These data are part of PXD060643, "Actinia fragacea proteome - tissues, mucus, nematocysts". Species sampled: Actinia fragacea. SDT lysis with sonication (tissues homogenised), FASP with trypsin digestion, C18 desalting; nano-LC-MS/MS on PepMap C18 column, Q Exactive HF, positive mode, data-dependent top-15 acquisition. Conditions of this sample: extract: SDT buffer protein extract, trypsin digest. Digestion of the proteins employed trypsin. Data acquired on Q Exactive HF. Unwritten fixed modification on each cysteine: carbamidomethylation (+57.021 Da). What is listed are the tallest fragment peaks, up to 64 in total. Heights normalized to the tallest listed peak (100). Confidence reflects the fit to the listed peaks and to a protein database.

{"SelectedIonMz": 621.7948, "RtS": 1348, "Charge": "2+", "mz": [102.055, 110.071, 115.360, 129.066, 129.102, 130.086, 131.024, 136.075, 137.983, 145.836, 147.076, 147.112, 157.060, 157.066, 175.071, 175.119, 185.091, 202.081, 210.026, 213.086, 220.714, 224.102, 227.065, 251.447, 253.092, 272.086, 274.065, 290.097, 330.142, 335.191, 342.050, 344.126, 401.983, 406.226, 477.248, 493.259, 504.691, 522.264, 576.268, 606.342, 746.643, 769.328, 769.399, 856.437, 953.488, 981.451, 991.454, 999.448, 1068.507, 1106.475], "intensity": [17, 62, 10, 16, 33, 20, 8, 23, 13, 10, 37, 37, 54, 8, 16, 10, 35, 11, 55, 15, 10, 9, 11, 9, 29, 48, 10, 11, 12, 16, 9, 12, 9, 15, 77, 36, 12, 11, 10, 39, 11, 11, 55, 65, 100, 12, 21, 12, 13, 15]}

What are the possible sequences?
* SSDPSYLSATSK [very high, 99%]

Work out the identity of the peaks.
y9 = 953.488; y9++ = 477.248; y8 = 856.437; y7 = 769.399; b2-H2O = 157.060; b3-H2O = 272.086; y6 = 606.342; a2 = 147.076; y1 = 147.112; y5 = 493.259; internal PS = 185.091; y1-H2O = 129.102; imm. Y = 136.075; y1-NH3 = 130.086; b2 = 175.071; y3 = 335.191; y4 = 406.226; internal DP = 213.086; y10 = 1068.507; b3 = 290.097

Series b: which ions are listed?
b2 and b3.

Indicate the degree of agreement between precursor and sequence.
The error is -2.0 ppm, given a calculated m/z of 621.7961.

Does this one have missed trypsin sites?
None present.